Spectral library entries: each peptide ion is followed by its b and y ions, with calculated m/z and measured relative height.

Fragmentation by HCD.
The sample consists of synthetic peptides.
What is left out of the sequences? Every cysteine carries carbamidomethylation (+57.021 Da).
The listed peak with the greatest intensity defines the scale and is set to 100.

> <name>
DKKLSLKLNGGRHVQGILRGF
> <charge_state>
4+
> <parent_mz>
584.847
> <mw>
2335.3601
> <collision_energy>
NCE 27
m/z  Abundance  Annotation
166.086  22  y1
244.129  17  b2
407.263  11  b7^2
463.805  11  b8^2
508.623  22  y14^3
618.027  28  y17^3
648.868  11  y12^2
655.722  61  y18^3
698.420  100  y19^3
705.889  39  y13^2
762.431  22  y14^2

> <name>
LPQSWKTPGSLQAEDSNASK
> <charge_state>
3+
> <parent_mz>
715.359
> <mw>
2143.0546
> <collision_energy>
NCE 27
m/z  Abundance  Annotation
147.113  6  y1
211.144  15  b2
234.145  11  y2
305.182  3  y3
339.203  8  b3
419.225  3  y4
426.235  6  b4
475.215  6  y9^2
498.269  2  b9^2
506.257  18  y5
531.757  5  y10^2
541.785  9  b10^2
598.327  12  b11^2
612.314  6  b5
621.284  23  y6
652.310  31  y13^2
662.356  20  b12^2
697.875  9  b13^2
702.834  8  y14^2
740.409  8  b6
750.326  46  y7
762.396  3  b14^2
766.881  9  y15^2
819.910  3  b15^2
821.364  100  y8
841.457  11  b7
859.921  8  y16^2
903.437  29  y17^2
949.422  45  y9
967.466  22  y18^2
995.531  5  b9
1015.993  11  y19^2
1062.506  8  y10
1082.563  11  b10
1149.538  2  y11
1195.647  9  b11
1206.560  5  y12
1303.612  15  y13
1323.706  2  b12
1404.660  3  y14
1532.755  2  y15

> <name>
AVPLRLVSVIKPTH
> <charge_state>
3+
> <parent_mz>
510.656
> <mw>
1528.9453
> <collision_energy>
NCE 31
m/z  Abundance  Annotation
156.077  16  y1
171.113  14  b2
257.124  3  y2
298.182  2  y5^2
347.716  1  y6^2
354.177  30  y3
391.232  2  y7^2
482.272  9  y4
595.356  6  y5
631.901  3  y11^2
680.427  100  y12^2
694.425  1  y6
781.457  3  y7
935.604  1  b9

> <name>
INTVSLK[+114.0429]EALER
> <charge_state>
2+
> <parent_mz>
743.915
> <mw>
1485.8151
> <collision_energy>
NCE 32
m/z  Abundance  Annotation
175.119  8  y1
228.134  25  b2
304.162  5  y2
329.182  25  b3
417.246  6  y3
428.250  1  b4
430.235  2  y6^2
486.777  2  y7^2
488.283  10  y4
515.282  1  b5
530.293  6  y8^2
579.828  4  y9^2
617.325  18  y5
630.351  5  y10^2
687.373  6  y11^2
859.463  29  y6
972.547  21  y7
1059.579  100  y8
1158.648  24  y9
1259.695  20  y10
1373.738  4  y11

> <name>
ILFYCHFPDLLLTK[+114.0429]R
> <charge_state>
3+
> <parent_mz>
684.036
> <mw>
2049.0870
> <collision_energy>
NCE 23
m/z  Abundance  Annotation
175.119  3  y1
227.175  26  b2
316.198  3  y4^2
372.740  4  y5^2
374.244  3  b3
417.257  4  y2
429.282  2  y6^2
518.305  18  y3
535.322  4  y8^2
597.276  10  b9^2
631.389  24  y4
653.818  14  b10^2
710.360  11  b11^2
744.473  8  y5
757.401  6  y11^2
766.902  4  b12^2
817.426  3  b13^2
838.932  19  y12^2
912.467  100  y13^2
969.009  14  y14^2
1069.636  3  y8
1193.545  5  b9
1306.629  6  b10
1419.713  3  b11

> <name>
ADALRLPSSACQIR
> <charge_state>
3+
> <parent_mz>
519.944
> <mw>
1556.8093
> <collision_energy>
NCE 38
m/z  Abundance  Annotation
175.119  40  y1
187.071  38  b2
258.108  10  b3
264.150  2  b5^2
288.203  11  y2
288.650  6  y4^2
369.219  6  b7^2
416.262  20  y3
456.251  8  b9^2
459.727  5  y8^2
516.269  1  y9^2
527.294  22  b5
576.292  47  y4
594.319  20  y10^2
640.378  15  b6
647.329  27  y5
650.861  31  y11^2
686.380  100  y12^2
734.361  23  y6
743.893  46  y13^2
821.393  19  y7
824.462  4  b8
911.495  5  b9
918.446  29  y8
982.532  2  b10
1031.530  11  y9

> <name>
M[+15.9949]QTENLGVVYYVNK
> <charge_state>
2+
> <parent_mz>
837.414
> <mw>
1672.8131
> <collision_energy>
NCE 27
m/z  Abundance  Annotation
147.113  9  y1
261.156  54  y2
276.101  75  b2
360.224  38  y3
377.149  21  b3
506.192  12  b4
523.287  50  y4
620.234  14  b5
686.351  59  y5
733.319  28  b6
785.419  57  y6
790.340  7  b7
884.488  13  y7
889.408  13  b8
941.509  100  y8
988.477  12  b9
1054.593  23  y9
1151.540  11  b10
1168.636  34  y10
1297.679  32  y11
1314.604  4  b11
1398.726  59  y12
1413.672  3  b12
1526.785  2  y13

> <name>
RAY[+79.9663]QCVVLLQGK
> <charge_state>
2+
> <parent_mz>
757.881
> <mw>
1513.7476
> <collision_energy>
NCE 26
m/z  Abundance  Annotation
147.113  18  y1
204.134  66  y2
332.193  69  y3
429.670  14  b6^2
445.277  62  y4
479.204  46  b7^2
535.746  48  b8^2
558.361  45  y5
592.288  18  b9^2
656.318  3  b10^2
657.429  18  y6
684.828  18  b11^2
858.333  34  b6
957.401  95  b7
1070.485  89  b8
1183.569  100  b9
1311.628  54  b10
1368.649  18  b11

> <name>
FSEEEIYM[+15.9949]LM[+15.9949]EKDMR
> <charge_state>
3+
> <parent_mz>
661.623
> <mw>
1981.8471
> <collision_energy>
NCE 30
m/z  Abundance  Annotation
175.119  28  y1
235.108  55  b2
306.159  100  y2
364.150  6  b3
421.186  17  y3
469.725  5  y7^2
493.193  5  b4
543.243  19  y8^2
549.281  15  y4
624.775  56  y9^2
678.324  16  y5
681.317  36  y10^2
745.838  42  y11^2
810.359  49  y12^2
825.359  17  y6
874.881  40  y13^2
918.397  49  y14^2
938.443  18  y7
1085.479  13  y8
1248.542  8  y9

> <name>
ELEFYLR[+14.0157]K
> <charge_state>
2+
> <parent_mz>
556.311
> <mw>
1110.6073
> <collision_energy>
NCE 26
m/z  Abundance  Annotation
147.113  9  y1
243.134  41  b2
317.230  12  y2
370.726  25  y5^2
372.177  22  b3
430.314  28  y3
435.248  53  y6^2
491.790  40  y7^2
519.245  2  b4
593.377  68  y4
682.308  2  b5
740.445  91  y5
869.488  100  y6
965.509  8  b7
982.572  2  y7

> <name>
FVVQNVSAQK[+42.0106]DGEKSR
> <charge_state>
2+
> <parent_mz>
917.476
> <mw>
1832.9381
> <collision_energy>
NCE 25
m/z  Abundance  Annotation
247.144  25  b2
262.151  7  y2
390.246  15  y3
474.271  4  b4
576.310  39  y5
588.314  17  b5
680.844  8  y12^2
687.382  26  b6
691.337  14  y6
744.874  48  y13^2
794.408  88  y14^2
861.442  17  y7
989.501  23  y8
1060.538  17  y9
1147.570  100  y10
1246.639  27  y11
1258.643  17  b11
1360.682  30  y12
1488.740  13  y13
1587.808  6  y14

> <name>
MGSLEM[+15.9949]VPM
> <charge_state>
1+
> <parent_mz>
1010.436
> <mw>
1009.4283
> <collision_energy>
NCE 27
m/z  Abundance  Annotation
247.111  47  y2
276.101  6  b3
346.180  6  y3
389.185  6  b4
493.215  3  y4
518.228  21  b5
665.263  61  b6
764.332  100  b7